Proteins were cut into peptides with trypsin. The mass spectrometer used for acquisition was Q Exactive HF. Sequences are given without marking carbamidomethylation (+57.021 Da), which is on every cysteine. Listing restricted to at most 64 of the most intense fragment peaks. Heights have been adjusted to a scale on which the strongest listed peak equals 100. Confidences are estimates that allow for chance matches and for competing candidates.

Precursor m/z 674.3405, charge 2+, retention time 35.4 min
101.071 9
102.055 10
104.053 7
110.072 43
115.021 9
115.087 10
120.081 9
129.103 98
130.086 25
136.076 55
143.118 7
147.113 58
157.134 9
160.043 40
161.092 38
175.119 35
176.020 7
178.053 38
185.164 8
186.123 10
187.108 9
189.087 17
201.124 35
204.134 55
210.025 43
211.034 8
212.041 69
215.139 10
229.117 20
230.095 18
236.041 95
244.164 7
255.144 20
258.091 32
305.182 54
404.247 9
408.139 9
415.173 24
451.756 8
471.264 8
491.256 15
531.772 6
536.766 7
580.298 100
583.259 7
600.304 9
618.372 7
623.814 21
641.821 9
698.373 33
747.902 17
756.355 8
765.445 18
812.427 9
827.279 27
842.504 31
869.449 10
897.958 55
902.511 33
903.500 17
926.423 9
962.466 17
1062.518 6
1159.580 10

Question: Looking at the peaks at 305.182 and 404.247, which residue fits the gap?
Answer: They sit 99.065 apart, and that matches valine (V) (residue mass 99.068).

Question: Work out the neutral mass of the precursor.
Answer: Computed: 1346.666 Da. Method: (m/z − 1.00728) × 2.

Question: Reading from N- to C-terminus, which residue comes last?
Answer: K = lysine.

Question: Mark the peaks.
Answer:
* 147.11 = y1 +K
* 204.13 = y2 +G
* 305.18 = y3 +T
* 404.25 = y4 +V
* 618.37 = y6 +TL
* 765.45 = y7 +F
* 902.51 = y8 +H
* 451.76 = y8²⁺
* 531.77 = y9²⁺ +C
* 1159.58 = y10 +P
* 580.30 = y10²⁺
* 623.81 = y11²⁺ +S
* 189.09 = b2 +TS
* 129.10 = y1-H2O
* 130.09 = y1-NH3
* 186.12 = y2-H2O
* 187.11 = y2-NH3
* 926.42 = b8-H2O
* 161.09 = a2
* 110.07 = immonium H
* 120.08 = immonium F

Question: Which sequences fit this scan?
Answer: TSPCHFTLVTGK
Est. probability: 0.99

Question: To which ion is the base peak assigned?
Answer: m/z 580.298 = y10²⁺; the last 10 residues (PCHFTLVTGK), charge 2+.

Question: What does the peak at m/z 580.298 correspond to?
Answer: m/z 580.298 is due to y10²⁺, that is, the last 10 residues (PCHFTLVTGK), charge 2+.

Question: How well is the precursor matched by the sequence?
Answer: Theoretical m/z = 674.3399, thus error = +0.9 ppm.

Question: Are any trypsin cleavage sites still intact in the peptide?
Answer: No missed cleavages.